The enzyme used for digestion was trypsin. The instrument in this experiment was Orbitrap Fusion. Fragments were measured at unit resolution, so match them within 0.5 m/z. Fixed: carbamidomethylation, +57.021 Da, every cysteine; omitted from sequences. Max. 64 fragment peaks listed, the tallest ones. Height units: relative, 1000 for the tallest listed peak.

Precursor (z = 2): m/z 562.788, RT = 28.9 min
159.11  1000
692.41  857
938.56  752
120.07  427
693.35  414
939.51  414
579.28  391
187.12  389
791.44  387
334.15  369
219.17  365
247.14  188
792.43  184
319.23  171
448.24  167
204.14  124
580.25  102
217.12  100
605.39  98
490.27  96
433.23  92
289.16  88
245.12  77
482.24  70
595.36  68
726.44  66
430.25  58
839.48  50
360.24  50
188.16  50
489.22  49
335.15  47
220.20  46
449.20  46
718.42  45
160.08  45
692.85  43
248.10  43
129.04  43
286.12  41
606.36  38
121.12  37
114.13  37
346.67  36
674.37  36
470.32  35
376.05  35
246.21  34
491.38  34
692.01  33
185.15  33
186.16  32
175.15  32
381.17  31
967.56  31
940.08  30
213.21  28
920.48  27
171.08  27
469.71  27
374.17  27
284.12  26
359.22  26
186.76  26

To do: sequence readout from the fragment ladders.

For the precursor at m/z 562.788 in charge state 2+, the neutral mass is 1123.561 Da.

y ions, from the C-terminus, starting at water plus a proton (19.018):
y2 204.14: +185.12 = a gap consistent with A + N, or G + K/Q
y3 319.23: +115.09 = D
y4 448.24: +129.01 = E
y5 579.28: +131.04 = M
y6 692.41: +113.13 = L/I
y7 791.44: +99.03 = V
y8 938.56: +147.12 = F
The gap from the last y ion to the whole peptide (MH+) is 186.01, which corresponds to a gap consistent with W, or A + D, or E + G, or S + V

b series, N-terminal residue first, counted from a proton (1.007):
b ion 187.12: +186.11 = a gap consistent with W, or A + D, or E + G, or S + V
b ion 334.15: +147.03 = F
b ion 433.23: +99.08 = V

The steps fix {186.11}FVLMED{185.12}, where a mass stands for residues that they leave open. Leu and Ile weigh the same, so both are written L.

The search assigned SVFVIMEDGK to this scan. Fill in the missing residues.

SV accounts for the 186.11 gap (calc. 186.100).
GK accounts for the 185.12 gap (calc. 185.116).
The whole peptide comes to 1123.558 Da, against 1123.561 measured.

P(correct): 99%
Assigned peaks:
204.14: y2
319.23: y3
448.24: y4
579.28: y5
692.41: y6
346.67: y6++
791.44: y7
938.56: y8
187.12: b2
334.15: b3
433.23: b4
129.04: y1-H2O
430.25: y4-H2O
674.37: y6-H2O
920.48: y8-H2O
159.11: a2
120.07: Imm-F
449.20: y4 13C
580.25: y5 13C
792.43: y7 13C
939.51: y8 13C